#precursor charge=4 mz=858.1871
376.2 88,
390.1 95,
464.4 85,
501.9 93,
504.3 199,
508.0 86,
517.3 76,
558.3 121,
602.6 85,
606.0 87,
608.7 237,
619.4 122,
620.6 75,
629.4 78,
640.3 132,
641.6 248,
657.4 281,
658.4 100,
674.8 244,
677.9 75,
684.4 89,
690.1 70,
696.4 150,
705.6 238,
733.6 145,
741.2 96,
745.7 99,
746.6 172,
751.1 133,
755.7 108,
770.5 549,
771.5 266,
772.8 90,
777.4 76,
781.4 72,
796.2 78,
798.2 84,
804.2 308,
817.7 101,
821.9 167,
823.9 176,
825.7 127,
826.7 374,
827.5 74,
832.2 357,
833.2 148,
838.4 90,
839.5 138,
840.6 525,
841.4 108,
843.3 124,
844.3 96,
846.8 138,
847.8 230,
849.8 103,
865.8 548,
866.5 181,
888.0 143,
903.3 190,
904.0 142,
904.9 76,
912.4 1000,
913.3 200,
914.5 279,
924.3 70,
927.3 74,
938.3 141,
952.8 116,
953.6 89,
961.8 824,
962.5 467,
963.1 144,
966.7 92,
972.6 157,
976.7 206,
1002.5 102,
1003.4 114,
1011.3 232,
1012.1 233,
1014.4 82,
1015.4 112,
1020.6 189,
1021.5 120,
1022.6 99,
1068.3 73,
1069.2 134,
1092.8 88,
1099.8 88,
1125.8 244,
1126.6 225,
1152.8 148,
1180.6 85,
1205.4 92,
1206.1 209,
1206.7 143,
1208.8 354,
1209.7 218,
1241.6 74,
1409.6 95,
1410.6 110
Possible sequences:
- [+229.1629]-TINVLSYC[+57.0215]NDVVC[+57.0215]GDHIIISGHNDQK[+229.1629] (99%)
Modified residues: a TMT 6/10/11-plex tag on the N-terminus, carbamidomethylation on C8, carbamidomethylation on C13 and a TMT 6/10/11-plex tag on K26; Calculated monoisotopic mass: 3428.7223 Da; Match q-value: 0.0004
Interpreted peaks: y1 at 376.2; y2 at 504.3; y3 at 619.4; y4 at 733.6; y6 at 927.3; y7 at 1014.4; y13^2+ at 832.2; y14^2+ at 912.4; y15^2+ at 961.8; y16^2+ at 1011.3; y18^2+ at 1125.8; y19^3+ at 804.2; b3 at 558.3; b4 at 657.4; b5 at 770.5; b7 at 1020.6; b8 at 1180.6; b10 at 1409.6; b19^2+ at 1208.8; b6-H2O at 839.5; a4 at 629.4; b4 iso1 at 658.4; b5 iso1 at 771.5; b7 iso1 at 1021.5

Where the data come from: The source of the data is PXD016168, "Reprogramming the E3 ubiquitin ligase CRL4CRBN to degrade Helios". The sample was obtained from Homo sapiens. Experimental condition: run type: fraction series; strain: Jurkat; material: cells; health: T-cell acute lymphoblastic leukemia cell line; time: 4 hours; tmt channels: vehicle (DMSO) x3, ALV1 1 µM, ALV2 1 µM; fraction: 3. Enzyme: trypsin. Fragmentation was carried out by CID, with Orbitrap Fusion Lumos as the instrument. Fragment masses are of low resolution, good to about 0.5 m/z.